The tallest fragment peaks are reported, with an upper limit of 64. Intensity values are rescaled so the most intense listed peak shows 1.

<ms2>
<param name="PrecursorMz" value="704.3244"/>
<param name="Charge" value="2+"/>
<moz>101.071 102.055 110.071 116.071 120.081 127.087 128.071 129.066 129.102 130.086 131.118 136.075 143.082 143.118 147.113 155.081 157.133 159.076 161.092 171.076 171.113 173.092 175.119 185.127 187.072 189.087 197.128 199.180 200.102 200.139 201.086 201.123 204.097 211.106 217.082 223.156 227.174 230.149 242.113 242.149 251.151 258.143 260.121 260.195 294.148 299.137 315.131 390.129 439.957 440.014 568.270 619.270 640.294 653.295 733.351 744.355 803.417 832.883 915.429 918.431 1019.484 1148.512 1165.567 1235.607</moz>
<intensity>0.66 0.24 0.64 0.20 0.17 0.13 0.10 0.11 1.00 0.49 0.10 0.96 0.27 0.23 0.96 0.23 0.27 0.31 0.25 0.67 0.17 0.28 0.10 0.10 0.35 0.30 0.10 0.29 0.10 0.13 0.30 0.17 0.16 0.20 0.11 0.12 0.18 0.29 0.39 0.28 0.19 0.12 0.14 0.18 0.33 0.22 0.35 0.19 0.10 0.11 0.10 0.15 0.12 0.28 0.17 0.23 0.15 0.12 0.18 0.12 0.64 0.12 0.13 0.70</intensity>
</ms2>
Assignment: STAETDGDELEIK
Confidence in the match: high, 99%
Chemical formula: C57H94N14O27
Calculated monoisotopic mass: 1406.6413 Da
Cleavages seen: 7 of 12
Protein: Uncharacterized protein si:ch211-266g18.10 isoform X1 (si:ch211-266g18.10, A0A8M9P0E4)
Protein's organism: Danio rerio
Observed mass: 1406.634 Da
Peak annotations: 147.113 (y1) | 260.195 (y2) | 803.417 (y7) | 918.431 (y8) | 1019.484 (y9) | 1148.512 (y10) | 189.087 (b2) | 260.121 (b3) | 129.102 (y1-H2O) | 130.086 (y1-NH3) | 171.076 (b2-H2O) | 242.113 (b3-H2O) | 161.092 (a2) | 102.055 (imm(E))

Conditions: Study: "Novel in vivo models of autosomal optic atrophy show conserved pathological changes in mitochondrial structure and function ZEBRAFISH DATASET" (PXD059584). Organism of origin: Danio rerio. Sample conditions: material: larval heads. Enzymatic digestion was performed using trypsin. MS used: Q Exactive. Fragment peaks have been charge-reduced to 1+ wherever their charge could be determined.